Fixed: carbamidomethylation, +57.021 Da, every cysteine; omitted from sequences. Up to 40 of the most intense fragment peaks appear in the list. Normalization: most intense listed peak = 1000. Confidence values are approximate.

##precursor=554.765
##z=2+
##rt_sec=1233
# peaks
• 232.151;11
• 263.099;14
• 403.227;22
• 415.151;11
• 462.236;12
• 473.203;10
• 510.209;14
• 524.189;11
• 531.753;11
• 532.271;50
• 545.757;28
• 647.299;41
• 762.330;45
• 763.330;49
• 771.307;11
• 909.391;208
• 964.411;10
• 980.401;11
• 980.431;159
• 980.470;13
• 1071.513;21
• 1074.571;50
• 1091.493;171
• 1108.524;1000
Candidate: KAFDDELDR (prob. 99%)
Chemical formula: C47H73N13O18
Calculated monoisotopic mass: 1107.5197 Da
Annotation:
403.227: y(3)
532.271: y(4)
647.299: y(5)
762.330: y(6)
909.391: y(7)
980.431: y(8)
462.236: b(4)
545.757: precursor-H2O++
1108.524: precursor

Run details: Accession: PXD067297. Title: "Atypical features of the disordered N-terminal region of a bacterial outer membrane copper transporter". The sample comes from Caulobacter vibrioides NA1000. Sample conditions: strain: NA1000; medium: PYE. The protein sample was treated with trypsin for digestion. MS/MS acquired on timsTOF Pro.